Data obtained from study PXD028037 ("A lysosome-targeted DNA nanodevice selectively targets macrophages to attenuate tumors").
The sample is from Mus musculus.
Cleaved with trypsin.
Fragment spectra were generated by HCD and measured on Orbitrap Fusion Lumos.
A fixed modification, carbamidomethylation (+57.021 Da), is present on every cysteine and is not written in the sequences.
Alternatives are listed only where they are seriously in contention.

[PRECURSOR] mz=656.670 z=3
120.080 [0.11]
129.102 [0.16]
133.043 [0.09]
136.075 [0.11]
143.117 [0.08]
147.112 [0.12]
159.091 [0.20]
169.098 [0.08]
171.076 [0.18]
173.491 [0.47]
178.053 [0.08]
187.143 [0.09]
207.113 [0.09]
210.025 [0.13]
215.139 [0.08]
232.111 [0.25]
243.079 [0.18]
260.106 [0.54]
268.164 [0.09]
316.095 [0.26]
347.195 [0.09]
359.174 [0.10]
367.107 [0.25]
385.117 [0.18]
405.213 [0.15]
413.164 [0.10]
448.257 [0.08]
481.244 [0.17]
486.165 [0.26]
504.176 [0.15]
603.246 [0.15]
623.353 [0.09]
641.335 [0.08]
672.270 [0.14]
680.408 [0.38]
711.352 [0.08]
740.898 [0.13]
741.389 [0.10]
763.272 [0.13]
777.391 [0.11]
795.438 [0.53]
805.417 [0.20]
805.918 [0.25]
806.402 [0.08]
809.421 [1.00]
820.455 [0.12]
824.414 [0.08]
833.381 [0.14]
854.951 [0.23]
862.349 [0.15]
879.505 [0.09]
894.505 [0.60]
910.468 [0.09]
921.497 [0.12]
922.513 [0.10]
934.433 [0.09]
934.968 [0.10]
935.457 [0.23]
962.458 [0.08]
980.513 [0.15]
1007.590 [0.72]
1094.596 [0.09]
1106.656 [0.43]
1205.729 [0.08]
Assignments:
147.112  y1 +K
680.408  y5
795.438  y6 +D
894.505  y7 +V
1007.590  y8 +L
1106.656  y9 +V
1205.729  y10 +V
740.898  y12^2+ +DC
805.417  y13^2+ +E
854.951  y14^2+ +V
934.968  y15^2+ +C
260.106  b2 +VC
359.174  b3 +V
603.246  b5 +ED
763.272  b6 +C
862.349  b7 +V
129.102  y1-18
232.111  a2
187.143  internal-TI-28
215.139  internal-TI
504.176  internal-CVED
133.043  imm. C(cam)
136.075  imm. Y
805.918  y13^2+ isotope
Proposed peptide: VCVEDCVVLVDYTIRK
Confidence in the match: 0.99
Molecular formula: C85H142N22O27S2
Matched intensity: 48%
Protein match: Receptor-type tyrosine-protein phosphatase epsilon (Ptpre, P49446)
Protein positions: 260-275
Taxon: Mus musculus
Order taken from the database: Y12-R15